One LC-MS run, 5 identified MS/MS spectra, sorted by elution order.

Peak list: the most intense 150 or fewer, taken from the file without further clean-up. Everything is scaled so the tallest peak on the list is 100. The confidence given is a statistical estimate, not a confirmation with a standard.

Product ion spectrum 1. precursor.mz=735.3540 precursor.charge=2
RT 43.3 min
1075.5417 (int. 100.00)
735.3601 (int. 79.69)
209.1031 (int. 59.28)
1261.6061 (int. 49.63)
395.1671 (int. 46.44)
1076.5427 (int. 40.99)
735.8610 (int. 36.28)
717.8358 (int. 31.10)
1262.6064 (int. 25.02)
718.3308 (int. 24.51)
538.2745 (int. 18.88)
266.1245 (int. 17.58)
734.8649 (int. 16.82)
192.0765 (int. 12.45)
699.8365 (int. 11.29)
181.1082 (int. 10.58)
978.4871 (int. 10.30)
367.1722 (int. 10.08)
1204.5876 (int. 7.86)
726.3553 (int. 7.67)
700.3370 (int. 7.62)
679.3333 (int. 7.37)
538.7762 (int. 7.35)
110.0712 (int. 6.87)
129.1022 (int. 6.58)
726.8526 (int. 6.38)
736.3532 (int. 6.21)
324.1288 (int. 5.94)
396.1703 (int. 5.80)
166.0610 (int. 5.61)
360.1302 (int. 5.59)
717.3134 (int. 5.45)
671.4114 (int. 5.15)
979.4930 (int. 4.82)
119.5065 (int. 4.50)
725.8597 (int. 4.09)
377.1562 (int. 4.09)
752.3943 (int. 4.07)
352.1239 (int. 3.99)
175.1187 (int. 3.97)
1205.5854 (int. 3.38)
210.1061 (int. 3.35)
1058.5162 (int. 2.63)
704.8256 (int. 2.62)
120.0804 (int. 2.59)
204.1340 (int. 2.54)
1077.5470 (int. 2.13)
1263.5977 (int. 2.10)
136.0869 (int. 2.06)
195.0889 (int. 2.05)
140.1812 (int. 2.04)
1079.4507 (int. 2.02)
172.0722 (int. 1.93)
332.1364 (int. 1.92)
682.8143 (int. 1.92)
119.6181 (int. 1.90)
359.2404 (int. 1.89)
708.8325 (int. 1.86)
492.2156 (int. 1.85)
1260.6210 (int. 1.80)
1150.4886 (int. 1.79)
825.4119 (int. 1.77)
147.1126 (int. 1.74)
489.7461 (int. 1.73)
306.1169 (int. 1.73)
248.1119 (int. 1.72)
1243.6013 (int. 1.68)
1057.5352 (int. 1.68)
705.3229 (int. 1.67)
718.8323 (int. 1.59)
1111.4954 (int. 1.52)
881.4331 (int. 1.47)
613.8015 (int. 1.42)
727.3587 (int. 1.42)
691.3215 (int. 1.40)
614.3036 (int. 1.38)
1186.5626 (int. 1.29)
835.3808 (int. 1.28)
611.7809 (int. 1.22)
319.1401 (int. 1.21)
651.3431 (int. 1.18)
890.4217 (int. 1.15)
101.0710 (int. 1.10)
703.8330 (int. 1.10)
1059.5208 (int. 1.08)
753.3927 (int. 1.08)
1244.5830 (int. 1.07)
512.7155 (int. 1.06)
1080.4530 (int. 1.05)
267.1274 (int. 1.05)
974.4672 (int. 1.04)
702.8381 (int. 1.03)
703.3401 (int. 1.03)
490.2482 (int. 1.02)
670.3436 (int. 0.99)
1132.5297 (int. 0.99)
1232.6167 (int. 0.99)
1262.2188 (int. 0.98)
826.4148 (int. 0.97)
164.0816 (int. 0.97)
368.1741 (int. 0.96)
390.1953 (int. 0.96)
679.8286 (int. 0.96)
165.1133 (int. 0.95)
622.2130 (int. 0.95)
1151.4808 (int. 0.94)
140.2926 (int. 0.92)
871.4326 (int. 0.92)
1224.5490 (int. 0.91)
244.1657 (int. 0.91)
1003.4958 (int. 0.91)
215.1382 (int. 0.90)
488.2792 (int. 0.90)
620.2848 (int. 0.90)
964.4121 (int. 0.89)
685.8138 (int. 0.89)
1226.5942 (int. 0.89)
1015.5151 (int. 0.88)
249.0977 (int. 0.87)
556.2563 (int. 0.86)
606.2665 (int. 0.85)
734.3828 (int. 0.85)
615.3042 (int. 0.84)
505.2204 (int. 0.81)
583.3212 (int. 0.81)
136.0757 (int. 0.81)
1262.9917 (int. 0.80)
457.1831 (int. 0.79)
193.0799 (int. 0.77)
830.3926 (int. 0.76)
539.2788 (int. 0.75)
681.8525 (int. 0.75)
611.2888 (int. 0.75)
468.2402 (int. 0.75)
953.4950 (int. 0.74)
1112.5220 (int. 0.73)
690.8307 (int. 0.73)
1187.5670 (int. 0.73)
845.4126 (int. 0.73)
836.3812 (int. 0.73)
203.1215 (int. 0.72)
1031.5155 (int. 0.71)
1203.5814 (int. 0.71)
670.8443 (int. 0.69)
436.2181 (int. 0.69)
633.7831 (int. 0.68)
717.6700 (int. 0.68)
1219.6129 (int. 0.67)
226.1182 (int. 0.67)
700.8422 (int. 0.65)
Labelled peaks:
- immonium H, 110.0712
- immonium Y, 136.0757
- y1, 175.1187
- a2, 181.1082
- HG internal, 195.0889
- b2, 209.1031
- b2 M+1, 210.1061
- b3-H2O, 248.1119
- b3, 266.1245
- b3 M+1, 267.1274
- HGE-H2O internal, 306.1169
- HGE internal, 324.1288
- y3, 359.2404
- a4, 367.1722
- a4 M+1, 368.1741
- b4-H2O, 377.1562
- b4, 395.1671
- b4 M+1, 396.1703
- y4, 488.2792
- y8++, 489.7461
- y8++ M+1, 490.2482
- b5, 492.2156
- y9++, 538.2745
- y9++ M+1, 538.7762
- y9++ M+2, 539.2788
- y5, 651.3431
- y12-H2O++, 690.8307
- y12-NH3++, 691.3215
- y12++, 699.8365
- y12++ M+1, 700.3370
- y12++ M+2, 700.8422
- PPETYE internal, 717.3134
- precursor-H2O++, 726.3553
- precursor-H2O++ M+1, 726.8526
- precursor-H2O++ M+2, 727.3587
- y6, 752.3943
- y6 M+1, 753.3927
- y7, 881.4331
- b9-H2O, 964.4121
- y8, 978.4871
- y8 M+1, 979.4930
- y9-H2O, 1057.5352
- y9-NH3, 1058.5162
- y9-NH3 M+1, 1059.5208
- y9, 1075.5417
- y9 M+1, 1076.5427
- y9 M+2, 1077.5470
- y10-H2O, 1186.5626
- y10-H2O M+1, 1187.5670
- y10, 1204.5876
- y10 M+1, 1205.5854
- b11, 1224.5490
- y11-H2O, 1243.6013
- y11-NH3, 1244.5830
- y11, 1261.6061
- y11 M+1, 1262.6064
Proposed peptide: AHGEPPETYEIAR 99%

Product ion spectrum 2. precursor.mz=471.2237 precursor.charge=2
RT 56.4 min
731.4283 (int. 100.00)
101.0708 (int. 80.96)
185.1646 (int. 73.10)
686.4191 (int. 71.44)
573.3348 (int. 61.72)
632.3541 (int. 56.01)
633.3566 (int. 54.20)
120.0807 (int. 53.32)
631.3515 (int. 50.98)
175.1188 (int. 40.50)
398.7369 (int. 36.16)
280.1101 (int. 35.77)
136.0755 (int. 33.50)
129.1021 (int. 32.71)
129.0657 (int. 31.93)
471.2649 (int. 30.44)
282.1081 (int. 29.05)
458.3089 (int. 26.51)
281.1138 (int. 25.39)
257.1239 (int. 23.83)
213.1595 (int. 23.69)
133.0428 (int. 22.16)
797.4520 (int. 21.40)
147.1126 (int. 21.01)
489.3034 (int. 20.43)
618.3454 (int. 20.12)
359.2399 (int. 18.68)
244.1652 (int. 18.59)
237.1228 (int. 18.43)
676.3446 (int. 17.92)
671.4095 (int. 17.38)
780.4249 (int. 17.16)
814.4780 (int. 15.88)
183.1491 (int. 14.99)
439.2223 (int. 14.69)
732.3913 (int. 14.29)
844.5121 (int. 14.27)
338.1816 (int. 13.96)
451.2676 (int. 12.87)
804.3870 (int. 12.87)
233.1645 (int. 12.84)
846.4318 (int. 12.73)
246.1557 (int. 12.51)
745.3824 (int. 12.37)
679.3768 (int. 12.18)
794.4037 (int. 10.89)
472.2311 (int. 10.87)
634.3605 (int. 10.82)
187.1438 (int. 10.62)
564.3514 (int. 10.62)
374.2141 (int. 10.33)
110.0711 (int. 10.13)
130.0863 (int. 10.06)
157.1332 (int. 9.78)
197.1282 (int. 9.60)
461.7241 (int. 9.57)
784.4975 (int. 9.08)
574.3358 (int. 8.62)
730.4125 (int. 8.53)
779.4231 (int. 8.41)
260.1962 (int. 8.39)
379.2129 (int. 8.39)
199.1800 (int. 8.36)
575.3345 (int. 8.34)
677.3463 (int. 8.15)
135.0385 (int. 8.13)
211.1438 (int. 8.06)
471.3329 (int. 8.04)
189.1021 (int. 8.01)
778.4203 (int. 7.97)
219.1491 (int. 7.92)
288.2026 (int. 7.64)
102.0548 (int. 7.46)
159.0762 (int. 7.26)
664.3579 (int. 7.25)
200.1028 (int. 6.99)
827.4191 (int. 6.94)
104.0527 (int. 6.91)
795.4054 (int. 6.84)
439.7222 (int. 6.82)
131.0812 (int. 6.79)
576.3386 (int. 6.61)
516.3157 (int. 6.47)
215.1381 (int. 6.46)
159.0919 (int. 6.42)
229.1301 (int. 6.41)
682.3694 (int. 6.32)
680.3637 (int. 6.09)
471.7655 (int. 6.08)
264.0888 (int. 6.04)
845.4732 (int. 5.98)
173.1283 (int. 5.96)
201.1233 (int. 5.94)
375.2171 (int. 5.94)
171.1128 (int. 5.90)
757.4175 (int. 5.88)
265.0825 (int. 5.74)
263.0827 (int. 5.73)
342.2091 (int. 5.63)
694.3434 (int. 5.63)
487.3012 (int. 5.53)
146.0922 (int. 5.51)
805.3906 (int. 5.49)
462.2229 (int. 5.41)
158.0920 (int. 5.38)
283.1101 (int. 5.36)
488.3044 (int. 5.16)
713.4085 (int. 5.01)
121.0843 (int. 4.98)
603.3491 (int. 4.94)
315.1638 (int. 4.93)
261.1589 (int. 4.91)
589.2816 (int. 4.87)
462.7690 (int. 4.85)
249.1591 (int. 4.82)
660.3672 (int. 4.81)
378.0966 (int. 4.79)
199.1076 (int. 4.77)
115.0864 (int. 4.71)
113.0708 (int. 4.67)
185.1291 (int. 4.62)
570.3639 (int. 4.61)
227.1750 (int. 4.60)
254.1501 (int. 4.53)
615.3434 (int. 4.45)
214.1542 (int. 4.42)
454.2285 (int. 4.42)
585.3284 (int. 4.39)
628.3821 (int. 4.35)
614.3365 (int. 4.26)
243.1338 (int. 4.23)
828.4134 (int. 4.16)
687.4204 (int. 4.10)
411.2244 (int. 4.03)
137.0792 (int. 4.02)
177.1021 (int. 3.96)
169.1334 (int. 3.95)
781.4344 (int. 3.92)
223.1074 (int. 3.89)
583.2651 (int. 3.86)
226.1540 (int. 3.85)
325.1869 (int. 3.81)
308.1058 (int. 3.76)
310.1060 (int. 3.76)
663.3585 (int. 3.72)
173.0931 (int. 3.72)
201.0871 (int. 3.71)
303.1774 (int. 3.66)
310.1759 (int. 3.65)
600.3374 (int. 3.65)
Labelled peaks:
- immonium M, 104.0527
- immonium Y, 136.0755
- immonium Y M+1, 137.0792
- y1-NH3, 158.0920
- y1, 175.1188
- y2, 338.1816
- b3, 378.0966
- precursor-CH4SO++, 439.2223
- precursor-CH4SO++ M+1, 439.7222
- y3, 451.2676
- y4, 564.3514
- y5, 679.3768
- y6, 794.4037
- y6 M+1, 795.4054
Proposed peptide: M(ox)DDLIYR 90%
Probably co-isolated: GAQLDVLAR (2+), giving b2 129.0657, y2 246.1557, b3 257.1239, y3 359.2399, y4 458.3089, y5 573.3348, y6 686.4191, y7 814.4780

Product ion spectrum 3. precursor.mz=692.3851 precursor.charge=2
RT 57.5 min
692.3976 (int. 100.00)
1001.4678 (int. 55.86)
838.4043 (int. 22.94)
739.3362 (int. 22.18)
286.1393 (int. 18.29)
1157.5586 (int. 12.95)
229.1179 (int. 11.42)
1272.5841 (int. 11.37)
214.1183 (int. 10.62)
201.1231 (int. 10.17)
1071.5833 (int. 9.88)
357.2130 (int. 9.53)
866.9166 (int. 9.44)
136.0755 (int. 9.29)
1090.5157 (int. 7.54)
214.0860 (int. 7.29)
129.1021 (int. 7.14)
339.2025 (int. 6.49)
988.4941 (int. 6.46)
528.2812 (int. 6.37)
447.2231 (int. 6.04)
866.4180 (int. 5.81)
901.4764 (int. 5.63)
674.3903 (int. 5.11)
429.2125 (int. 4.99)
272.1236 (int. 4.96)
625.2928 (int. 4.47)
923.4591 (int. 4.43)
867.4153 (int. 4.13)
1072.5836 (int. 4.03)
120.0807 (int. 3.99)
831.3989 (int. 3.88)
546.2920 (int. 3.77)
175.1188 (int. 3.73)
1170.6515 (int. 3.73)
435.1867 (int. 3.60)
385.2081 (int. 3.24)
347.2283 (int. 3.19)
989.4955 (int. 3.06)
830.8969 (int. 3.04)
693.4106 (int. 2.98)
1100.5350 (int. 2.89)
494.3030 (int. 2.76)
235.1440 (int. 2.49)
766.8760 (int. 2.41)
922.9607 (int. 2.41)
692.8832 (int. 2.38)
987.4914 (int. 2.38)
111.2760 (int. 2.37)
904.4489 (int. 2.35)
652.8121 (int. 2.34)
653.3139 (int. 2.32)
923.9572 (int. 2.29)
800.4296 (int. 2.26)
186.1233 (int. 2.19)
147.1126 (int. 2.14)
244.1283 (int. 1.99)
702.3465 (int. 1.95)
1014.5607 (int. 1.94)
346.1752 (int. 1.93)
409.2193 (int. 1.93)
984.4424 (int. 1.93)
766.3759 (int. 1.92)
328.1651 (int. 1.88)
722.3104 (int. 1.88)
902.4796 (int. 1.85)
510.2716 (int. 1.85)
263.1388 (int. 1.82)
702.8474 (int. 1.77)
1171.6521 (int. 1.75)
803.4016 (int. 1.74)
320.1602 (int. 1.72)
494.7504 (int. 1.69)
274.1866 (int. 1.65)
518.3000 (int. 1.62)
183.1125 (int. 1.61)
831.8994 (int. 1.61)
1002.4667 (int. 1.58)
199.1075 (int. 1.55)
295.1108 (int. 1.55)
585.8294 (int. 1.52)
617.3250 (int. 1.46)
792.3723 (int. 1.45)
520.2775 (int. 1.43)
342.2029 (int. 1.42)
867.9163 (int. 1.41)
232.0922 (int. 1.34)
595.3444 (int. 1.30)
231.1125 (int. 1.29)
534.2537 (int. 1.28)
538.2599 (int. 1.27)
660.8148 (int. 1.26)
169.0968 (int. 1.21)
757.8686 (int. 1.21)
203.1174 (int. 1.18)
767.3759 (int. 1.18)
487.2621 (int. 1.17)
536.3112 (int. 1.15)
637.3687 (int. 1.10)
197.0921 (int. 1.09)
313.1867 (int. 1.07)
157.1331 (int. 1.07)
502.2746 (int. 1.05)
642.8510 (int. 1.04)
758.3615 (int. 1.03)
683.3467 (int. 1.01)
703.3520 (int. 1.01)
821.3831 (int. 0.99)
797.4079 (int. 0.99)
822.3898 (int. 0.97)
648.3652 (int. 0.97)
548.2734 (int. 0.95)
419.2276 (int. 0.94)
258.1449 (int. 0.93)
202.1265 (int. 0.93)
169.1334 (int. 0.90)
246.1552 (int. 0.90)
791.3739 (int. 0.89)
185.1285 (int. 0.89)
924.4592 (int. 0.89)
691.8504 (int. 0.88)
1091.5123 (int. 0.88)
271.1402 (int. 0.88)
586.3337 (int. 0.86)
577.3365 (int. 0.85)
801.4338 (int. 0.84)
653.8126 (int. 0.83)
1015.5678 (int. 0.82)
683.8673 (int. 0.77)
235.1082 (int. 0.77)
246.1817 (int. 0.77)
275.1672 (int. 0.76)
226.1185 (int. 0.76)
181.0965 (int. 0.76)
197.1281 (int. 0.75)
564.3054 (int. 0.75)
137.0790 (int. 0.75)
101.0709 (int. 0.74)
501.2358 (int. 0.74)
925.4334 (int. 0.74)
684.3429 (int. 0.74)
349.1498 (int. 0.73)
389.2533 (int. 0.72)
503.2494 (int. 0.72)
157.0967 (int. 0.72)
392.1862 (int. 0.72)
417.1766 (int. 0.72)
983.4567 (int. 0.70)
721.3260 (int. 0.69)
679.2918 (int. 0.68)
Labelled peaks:
- immonium F, 120.0807
- y1-H2O, 129.1021
- immonium Y, 136.0755
- immonium Y M+1, 137.0790
- y1, 147.1126
- a2, 186.1233
- b2-NH3, 197.0921
- b2, 214.1183
- b3, 313.1867
- y4, 389.2533
- y11++, 585.8294
- y11++ M+1, 586.3337
- y6, 637.3687
- y12++, 642.8510
- precursor-NH3++, 683.8673
- y7, 800.4296
- y7 M+1, 801.4338
- y8, 901.4764
- y8 M+1, 902.4796
- y9, 1014.5607
- y9 M+1, 1015.5678
- y10, 1071.5833
- y10 M+1, 1072.5836
- y11, 1170.6515
- y11 M+1, 1171.6521
Proposed peptide: VNVGLTYTFGGKK 90%
Probably co-isolated: IDGVYVNSEYAR (2+), giving y1 175.1188, b2 229.1179, y2 246.1552, b3 286.1393, b4 385.2081, y3 409.2193, y4 538.2599, b5 548.2734, y5 625.2928, y6 739.3362, y7 838.4043, y8 1001.4678, y9 1100.5350, y10 1157.5586, y11 1272.5841

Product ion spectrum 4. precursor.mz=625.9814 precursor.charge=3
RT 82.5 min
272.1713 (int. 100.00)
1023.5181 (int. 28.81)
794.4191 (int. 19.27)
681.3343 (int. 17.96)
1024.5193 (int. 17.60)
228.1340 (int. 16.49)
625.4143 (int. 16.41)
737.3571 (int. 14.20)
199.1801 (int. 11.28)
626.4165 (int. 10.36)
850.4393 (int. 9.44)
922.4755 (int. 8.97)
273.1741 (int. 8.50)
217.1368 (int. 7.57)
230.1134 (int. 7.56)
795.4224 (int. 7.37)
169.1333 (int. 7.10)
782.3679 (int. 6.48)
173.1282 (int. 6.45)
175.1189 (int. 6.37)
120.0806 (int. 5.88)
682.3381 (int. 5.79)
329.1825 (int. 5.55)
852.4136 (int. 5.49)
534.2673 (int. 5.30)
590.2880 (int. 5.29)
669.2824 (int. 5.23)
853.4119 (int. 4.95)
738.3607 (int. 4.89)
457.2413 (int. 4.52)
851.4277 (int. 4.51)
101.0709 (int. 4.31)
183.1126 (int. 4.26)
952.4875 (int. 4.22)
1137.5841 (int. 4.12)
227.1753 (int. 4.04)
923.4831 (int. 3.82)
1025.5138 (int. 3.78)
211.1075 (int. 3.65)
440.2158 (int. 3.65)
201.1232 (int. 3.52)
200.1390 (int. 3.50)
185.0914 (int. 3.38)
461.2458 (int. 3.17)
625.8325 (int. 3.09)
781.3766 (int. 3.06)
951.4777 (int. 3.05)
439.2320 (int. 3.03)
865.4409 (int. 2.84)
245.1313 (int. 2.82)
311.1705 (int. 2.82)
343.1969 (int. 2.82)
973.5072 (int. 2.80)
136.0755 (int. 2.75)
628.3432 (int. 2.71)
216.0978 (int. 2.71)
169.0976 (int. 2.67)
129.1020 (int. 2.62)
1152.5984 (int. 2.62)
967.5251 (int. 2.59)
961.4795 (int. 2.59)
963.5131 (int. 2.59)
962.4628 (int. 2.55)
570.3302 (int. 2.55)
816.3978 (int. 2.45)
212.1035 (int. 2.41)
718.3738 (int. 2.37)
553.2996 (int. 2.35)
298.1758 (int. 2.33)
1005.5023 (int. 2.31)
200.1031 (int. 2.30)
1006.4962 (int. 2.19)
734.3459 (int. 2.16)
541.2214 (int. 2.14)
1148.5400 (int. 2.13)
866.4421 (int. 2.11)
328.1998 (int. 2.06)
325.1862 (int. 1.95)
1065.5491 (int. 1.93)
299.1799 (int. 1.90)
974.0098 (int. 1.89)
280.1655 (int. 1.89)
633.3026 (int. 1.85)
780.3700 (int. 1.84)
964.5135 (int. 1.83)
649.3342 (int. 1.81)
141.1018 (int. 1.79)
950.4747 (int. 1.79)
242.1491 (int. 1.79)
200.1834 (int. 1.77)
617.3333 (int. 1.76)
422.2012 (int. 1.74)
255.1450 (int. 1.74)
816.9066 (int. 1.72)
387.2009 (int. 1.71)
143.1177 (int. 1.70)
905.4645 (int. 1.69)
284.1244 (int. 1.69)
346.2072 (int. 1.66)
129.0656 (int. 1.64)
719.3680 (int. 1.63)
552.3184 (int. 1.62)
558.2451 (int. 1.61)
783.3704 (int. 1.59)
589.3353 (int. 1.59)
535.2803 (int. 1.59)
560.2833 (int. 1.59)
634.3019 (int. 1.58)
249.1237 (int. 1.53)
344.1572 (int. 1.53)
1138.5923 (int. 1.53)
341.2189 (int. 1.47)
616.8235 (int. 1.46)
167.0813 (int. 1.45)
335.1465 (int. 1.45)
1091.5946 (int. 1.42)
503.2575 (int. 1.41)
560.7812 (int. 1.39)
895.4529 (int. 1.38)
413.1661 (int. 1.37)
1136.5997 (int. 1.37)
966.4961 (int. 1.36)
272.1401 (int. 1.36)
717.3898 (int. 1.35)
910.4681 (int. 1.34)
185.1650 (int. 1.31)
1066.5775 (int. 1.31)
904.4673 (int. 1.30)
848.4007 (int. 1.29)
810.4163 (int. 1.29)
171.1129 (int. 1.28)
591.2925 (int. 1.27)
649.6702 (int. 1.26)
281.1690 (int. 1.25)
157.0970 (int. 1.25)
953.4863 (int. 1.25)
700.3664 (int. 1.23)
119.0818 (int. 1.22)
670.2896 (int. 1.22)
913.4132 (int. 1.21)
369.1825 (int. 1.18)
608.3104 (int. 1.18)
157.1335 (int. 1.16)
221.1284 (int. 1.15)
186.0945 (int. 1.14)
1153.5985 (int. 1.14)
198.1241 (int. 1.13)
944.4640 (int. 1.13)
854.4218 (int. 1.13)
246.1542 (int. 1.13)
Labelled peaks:
- immonium Q, 101.0709
- immonium F, 120.0806
- y1, 175.1189
- a2, 217.1368
- b2, 245.1313
- y2, 246.1542
- y6++, 369.1825
- y4, 461.2458
- y5, 590.2880
- y5 M+1, 591.2925
- y6, 737.3571
- y6 M+1, 738.3607
- y14++, 816.3978
- y14++ M+1, 816.9066
- y7, 850.4393
- b8, 913.4132
Proposed peptide: LMPADEQQLLFENTAR 90%
Probably co-isolated: LNTQLFFDPR (2+), giving b2 228.1340, y2 272.1713, b3 329.1825, y3 387.2009, b4 457.2413, y4 534.2673, y5 681.3343, b6 717.3898, y6 794.4191, y7 922.4755, y8 1023.5181

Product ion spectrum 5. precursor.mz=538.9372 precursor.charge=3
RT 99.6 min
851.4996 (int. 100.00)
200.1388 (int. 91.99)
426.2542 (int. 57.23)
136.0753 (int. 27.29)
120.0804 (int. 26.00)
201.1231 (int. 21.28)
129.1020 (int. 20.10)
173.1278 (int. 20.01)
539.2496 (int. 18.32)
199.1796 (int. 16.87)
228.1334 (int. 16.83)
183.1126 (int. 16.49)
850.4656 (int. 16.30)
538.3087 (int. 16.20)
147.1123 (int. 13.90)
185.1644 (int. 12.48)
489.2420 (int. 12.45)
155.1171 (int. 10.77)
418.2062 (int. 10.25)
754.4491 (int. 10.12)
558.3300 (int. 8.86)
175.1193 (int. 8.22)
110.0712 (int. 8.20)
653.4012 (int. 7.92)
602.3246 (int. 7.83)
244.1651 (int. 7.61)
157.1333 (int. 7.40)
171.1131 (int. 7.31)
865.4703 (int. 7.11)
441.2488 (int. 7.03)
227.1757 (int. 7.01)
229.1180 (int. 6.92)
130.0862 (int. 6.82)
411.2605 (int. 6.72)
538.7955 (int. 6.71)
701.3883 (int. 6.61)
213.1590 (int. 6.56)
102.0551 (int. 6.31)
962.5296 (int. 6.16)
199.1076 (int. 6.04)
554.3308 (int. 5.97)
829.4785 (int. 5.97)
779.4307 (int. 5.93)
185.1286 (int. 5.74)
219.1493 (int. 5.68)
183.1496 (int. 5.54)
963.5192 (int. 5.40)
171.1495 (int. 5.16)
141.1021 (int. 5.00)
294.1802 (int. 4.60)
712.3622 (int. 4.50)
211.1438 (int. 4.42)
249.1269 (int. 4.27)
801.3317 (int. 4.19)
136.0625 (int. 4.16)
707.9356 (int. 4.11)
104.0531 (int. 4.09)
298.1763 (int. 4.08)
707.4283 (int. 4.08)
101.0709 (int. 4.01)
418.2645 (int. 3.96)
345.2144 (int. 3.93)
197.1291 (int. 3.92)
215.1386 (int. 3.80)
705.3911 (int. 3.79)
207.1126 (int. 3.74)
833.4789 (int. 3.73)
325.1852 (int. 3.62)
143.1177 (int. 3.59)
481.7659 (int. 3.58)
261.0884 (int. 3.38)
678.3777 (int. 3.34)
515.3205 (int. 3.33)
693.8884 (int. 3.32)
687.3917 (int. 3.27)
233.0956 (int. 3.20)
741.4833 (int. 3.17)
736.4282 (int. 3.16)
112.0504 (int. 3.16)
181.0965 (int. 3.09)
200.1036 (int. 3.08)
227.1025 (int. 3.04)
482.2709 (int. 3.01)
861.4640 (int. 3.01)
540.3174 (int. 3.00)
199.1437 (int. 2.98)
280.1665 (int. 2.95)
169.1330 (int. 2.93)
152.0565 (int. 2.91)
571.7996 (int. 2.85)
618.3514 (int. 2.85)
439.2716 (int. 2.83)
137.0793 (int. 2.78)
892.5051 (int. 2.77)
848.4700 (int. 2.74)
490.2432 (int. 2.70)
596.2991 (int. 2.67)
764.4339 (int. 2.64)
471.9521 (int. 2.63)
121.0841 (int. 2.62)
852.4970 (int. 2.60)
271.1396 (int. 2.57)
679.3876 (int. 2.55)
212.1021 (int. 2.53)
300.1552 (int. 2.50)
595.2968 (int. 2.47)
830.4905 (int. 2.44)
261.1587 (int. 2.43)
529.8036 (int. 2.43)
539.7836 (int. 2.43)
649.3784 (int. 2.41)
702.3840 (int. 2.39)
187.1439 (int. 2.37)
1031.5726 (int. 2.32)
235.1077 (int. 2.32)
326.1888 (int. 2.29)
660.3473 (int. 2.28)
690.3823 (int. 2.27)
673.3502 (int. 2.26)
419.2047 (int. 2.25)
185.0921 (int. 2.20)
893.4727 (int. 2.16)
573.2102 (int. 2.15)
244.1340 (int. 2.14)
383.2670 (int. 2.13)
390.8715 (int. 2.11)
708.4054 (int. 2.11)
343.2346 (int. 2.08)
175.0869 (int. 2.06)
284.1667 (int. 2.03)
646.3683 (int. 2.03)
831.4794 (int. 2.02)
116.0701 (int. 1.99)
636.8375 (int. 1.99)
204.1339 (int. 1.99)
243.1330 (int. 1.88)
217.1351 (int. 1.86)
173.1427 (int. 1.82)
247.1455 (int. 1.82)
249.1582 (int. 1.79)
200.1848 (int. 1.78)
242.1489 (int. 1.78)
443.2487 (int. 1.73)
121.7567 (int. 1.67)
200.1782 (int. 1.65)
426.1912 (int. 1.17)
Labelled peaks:
- y1, 175.1193
- y3++, 181.0965
- a2, 201.1231
- b2, 229.1180
- y4, 418.2062
- y5, 489.2420
- y5 M+1, 490.2432
- b5, 573.2102
- y6, 602.3246
- y12++, 636.8375
- y7, 701.3883
- b7, 801.3317
Proposed peptide: DINDDDILVLAGADR 90%
Probably co-isolated: NIPTVLFFK (2+), giving y1 147.1123, b2 228.1334, y2 294.1802, b3 325.1852, y3 441.2488, y4 554.3308, y5 653.4012, y6 754.4491, y7 851.4996

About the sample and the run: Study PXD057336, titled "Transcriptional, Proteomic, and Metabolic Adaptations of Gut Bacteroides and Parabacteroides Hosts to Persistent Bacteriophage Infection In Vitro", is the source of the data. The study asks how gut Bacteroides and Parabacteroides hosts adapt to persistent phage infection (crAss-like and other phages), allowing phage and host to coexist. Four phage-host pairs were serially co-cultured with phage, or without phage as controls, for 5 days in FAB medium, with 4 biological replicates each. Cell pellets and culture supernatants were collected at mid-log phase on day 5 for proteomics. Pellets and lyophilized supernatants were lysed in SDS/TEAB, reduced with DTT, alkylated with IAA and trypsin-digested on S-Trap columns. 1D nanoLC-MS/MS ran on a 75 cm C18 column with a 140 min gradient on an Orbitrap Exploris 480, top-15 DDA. The protease used was trypsin. These are HCD spectra acquired on Orbitrap Exploris 480.